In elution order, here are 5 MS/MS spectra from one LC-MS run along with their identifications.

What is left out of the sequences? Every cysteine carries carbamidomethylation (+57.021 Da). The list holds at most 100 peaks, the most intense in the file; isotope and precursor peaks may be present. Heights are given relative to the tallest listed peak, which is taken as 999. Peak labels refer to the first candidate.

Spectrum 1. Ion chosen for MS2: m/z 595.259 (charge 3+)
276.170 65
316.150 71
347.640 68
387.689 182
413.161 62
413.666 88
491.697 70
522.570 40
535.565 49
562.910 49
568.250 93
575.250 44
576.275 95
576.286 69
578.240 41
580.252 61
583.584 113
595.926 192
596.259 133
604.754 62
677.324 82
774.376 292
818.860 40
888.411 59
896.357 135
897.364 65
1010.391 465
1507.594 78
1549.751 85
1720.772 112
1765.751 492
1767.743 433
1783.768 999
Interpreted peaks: y2 +TR at 276.170, y5 +AND at 576.275, y6 +T at 677.324, y7 +P at 774.376, y7 2+ at 387.689, y8 +N at 888.411, b7 2+ at 347.640, b8 2+ +M at 413.161, b9 +A at 896.357, b10 +N at 1010.391, b12 2+ +PT at 604.754, precursor at 1783.768, b9 isotope at 897.364
Rank 1: SGHM[Oxidation]GHAMANPTANDTR (0.85) / SGHMGHAM[Oxidation]ANPTANDTR (0.05)

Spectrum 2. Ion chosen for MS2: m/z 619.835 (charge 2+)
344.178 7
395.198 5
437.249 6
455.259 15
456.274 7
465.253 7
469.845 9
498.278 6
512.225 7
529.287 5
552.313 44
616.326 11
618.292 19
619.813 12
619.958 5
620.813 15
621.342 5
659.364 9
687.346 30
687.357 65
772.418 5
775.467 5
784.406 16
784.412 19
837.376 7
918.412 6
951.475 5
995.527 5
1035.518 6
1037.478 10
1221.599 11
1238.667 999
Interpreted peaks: y5 at 455.259, y6 +P at 552.313, y10 at 995.527, y10 2+ at 498.278, b5 at 616.326, b6 +A at 687.357, b6 2+ at 344.178, b7 +P at 784.412, a6 at 659.364, precursor at 1238.667
Rank 1: SRPQFAPPPGGK (0.90)

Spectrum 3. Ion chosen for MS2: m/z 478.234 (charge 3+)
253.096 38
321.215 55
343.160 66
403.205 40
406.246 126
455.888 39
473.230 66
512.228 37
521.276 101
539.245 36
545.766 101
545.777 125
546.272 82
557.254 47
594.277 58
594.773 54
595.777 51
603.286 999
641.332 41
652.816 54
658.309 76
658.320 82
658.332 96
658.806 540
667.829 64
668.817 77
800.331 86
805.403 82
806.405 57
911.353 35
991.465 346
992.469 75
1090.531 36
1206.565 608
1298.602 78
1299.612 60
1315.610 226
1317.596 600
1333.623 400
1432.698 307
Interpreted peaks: y3 +MKK at 406.246, y4 +D at 521.276, y5 +H at 658.332, y6 +F at 805.403, y6 2+ at 403.205, y8 +DA at 991.465, y9 +V at 1090.531, y9 2+ at 545.766, y10 2+ +D at 603.286, y11 +Q at 1333.623, b3 +VQD at 343.160, b5 +VD at 557.254, y10-H2O 2+ at 594.277, y11-H2O at 1315.610, y11-H2O 2+ at 658.309, y11-NH3 2+ at 658.806, b5-H2O at 539.245, int HDMK at 512.228, y9 2+ isotope at 546.272, y10-H2O 2+ isotope at 594.773, y6 isotope at 806.405, y8 isotope at 992.469
Rank 1: VQDVDAFHDMKK (0.99)

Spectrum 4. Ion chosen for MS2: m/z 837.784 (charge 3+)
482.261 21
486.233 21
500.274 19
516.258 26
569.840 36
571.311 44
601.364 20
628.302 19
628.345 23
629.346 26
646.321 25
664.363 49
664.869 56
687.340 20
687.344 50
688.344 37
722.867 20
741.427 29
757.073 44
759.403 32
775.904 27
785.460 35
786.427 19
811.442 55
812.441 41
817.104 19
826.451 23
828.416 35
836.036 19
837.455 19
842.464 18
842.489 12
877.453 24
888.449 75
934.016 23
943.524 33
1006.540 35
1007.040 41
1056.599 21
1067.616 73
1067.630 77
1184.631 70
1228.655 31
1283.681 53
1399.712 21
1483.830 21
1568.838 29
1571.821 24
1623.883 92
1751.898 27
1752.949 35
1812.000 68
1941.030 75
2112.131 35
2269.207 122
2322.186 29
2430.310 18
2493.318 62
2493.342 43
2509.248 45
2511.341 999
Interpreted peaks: y6 at 601.364, y10 at 1067.616, y15 at 1623.883, y16 +E at 1752.949, y19 +M[Oxidation]VL at 2112.131, b6 at 646.321, b7 +L at 759.403, b8 +E at 888.449, b6-H2O at 628.302
Rank 1: LQASM[Oxidation]VLEPQLM[Oxidation]APIQQGQVIGK (0.90)

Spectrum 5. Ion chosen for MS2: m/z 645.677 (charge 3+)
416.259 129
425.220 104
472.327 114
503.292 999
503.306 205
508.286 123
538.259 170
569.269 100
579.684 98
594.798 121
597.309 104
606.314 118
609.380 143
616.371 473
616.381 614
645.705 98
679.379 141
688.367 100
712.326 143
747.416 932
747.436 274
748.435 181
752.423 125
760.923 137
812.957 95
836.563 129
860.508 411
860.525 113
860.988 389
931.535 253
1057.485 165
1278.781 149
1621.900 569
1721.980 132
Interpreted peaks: y4 at 416.259, y5 +S at 503.292, y6 +L at 616.381, y7 +M at 747.416, y8 +L at 860.508, y9 +A at 931.535, y15 at 1621.900, b6-NH3 at 538.259, b8-NH3 at 712.326, b11-H2O at 1057.485
Rank 1: GQAGQLSSFQALMLSLAGR (0.90)

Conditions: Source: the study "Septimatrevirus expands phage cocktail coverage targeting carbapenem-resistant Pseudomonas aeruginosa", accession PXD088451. Peptides were produced with trypsin as the protease. Spectra from timsTOF HT.